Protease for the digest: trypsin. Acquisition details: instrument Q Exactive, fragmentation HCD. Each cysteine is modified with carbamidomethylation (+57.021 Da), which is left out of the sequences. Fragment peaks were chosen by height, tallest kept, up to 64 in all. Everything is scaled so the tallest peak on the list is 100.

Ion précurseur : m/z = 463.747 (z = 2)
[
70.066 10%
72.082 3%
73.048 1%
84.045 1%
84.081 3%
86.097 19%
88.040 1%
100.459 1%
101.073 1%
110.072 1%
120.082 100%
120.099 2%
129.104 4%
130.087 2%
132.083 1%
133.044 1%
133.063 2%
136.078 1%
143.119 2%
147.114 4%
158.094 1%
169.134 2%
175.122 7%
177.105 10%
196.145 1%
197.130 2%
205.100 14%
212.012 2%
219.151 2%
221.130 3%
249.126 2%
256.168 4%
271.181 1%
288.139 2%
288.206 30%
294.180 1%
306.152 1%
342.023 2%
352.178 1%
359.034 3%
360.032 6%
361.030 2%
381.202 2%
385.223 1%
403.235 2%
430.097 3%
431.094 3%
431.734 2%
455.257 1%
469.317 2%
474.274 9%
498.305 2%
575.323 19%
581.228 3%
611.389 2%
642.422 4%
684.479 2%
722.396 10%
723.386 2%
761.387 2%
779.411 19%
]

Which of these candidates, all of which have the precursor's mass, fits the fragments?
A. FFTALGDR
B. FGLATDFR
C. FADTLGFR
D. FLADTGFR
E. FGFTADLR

It's E: FGFTADLR. Matched b and y ions stand at 2 for A, 4 for B, 2 for C, 2 for D and 8 for E.

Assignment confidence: very strong, 99%
Ions assigned:
immonium L/I 86.097
immonium D 88.040
immonium F 120.082
y(1)-NH3+ 158.094
y(1)+ 175.122
a(2)+ 177.105
b(2)+ 205.100
internal FT-CO 221.130
internal FT 249.126
y(2)-NH3+ 271.181
y(2)+ 288.206
y(7)-H2O++ 381.202
y(3)-H2O+ 385.223
y(3)+ 403.235
y(4)+ 474.274
y(5)+ 575.323
y(6)+ 722.396
y(7)+ 779.411